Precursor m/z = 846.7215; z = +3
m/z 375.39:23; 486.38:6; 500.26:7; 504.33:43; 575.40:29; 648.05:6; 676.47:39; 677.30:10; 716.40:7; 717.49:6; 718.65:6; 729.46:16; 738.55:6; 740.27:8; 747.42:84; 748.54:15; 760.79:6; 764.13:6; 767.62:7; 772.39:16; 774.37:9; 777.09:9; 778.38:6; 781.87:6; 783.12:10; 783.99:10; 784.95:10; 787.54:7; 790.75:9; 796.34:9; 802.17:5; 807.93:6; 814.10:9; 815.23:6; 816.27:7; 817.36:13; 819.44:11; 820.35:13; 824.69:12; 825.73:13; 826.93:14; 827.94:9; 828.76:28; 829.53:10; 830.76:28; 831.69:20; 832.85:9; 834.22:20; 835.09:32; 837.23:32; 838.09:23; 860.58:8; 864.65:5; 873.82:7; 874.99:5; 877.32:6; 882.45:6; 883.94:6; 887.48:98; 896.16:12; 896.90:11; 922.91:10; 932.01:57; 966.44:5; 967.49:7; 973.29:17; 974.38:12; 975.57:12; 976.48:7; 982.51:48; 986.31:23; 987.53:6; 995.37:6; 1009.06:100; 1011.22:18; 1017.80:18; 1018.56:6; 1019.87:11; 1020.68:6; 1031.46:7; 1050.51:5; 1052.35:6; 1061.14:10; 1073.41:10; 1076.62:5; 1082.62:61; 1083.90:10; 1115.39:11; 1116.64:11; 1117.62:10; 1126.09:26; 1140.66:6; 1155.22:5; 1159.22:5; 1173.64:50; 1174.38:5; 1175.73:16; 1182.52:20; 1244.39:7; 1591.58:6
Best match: VADDVSNADVEEAM[Oxidation]ESIATAESIR
Confidence: 99%
PTMs: oxidation on M14; Molecular formula: C102H168N28O45S; Theoretical neutral mass: 2537.1439 Da; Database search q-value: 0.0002; Observed mass: 2537.143 Da; Residues whose order the peaks leave open: V1-V5, S6-A8, A13-M14
Matched peaks: 375.39 -> y3; 504.33 -> y4; 575.40 -> y5; 676.47 -> y6; 747.42 -> y7; 860.58 -> y8; 1076.62 -> y10; 648.05 -> y12++; 777.09 -> y14++; 883.94 -> y16++; 500.26 -> b5; 772.39 -> b8; 887.48 -> b9; 1591.58 -> b15; 796.34 -> b15++; 932.01 -> b18++; 982.51 -> b19++; 1082.62 -> b21++; 1126.09 -> b22++; 1182.52 -> b23++; 486.38 -> y4-H2O; 729.46 -> y7-H2O; 967.49 -> y18-H2O++; 1011.22 -> y19-H2O++; 1175.73 -> y22-H2O++; 787.54 -> b15-H2O++; 1009.06 -> b20-H2O++; 1173.64 -> b23-H2O++; 677.30 -> y6 isotope; 748.54 -> y7 isotope

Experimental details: Species in the dataset: Bathymodiolus thermophilus and Bathymodiolus azoricus. The sample: material: gill tissue. Protease used: trypsin. MS2 resolution: low (0.5 m/z tolerance).